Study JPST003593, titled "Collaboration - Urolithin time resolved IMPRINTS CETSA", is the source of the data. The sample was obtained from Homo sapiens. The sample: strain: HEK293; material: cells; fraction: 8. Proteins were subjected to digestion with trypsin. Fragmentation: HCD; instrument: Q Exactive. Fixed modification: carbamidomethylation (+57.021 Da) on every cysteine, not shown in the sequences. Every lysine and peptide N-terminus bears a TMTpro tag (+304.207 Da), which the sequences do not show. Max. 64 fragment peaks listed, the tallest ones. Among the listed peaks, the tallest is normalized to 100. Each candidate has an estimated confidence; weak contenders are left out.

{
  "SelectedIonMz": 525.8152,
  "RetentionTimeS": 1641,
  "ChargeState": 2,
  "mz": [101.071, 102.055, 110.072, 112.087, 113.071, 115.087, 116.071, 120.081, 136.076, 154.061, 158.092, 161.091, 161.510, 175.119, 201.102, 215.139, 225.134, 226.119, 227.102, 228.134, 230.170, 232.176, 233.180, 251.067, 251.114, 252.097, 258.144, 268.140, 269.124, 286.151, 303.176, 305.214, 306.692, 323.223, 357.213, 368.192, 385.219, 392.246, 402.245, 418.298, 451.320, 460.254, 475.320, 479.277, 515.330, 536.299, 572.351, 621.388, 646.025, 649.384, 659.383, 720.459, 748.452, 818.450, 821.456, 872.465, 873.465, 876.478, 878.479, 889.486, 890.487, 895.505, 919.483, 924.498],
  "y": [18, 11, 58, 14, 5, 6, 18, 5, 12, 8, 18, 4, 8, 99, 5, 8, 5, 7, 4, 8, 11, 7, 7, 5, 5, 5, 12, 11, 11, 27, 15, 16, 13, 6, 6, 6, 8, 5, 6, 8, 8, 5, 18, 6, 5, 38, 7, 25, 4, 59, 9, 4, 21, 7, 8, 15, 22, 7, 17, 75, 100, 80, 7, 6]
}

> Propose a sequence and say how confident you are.
1. SSGLVQR, high

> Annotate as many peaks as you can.
imm(Q) (101.07) | imm(R-NH3) (112.09) | y1-NH3 (158.09) | y1 (175.12) | int SGL (258.14) | y2-NH3 (286.15) | y2 (303.18) | whole tag (305.21) | int SGLV (357.21) | y3-NH3 (385.22) | b1 (392.25) | y3 (402.25) | b2 (479.28) | y4 (515.33) | b3 (536.30) | y5 (572.35) | a4 (621.39) | b4 (649.38) | y6 (659.38) | a5 (720.46) | b5 (748.45)

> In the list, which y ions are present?
y1, y2, y3, y4, y5 and y6.

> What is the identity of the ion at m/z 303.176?
The peak at m/z 303.176 is y2: the last 2 residues (QR), charge 1+.

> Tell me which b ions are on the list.
b1, b2, b3, b4 and b5.

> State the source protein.
Golgi phosphoprotein 3 (GOLPH3, Q9H4A6), residues 8 to 14.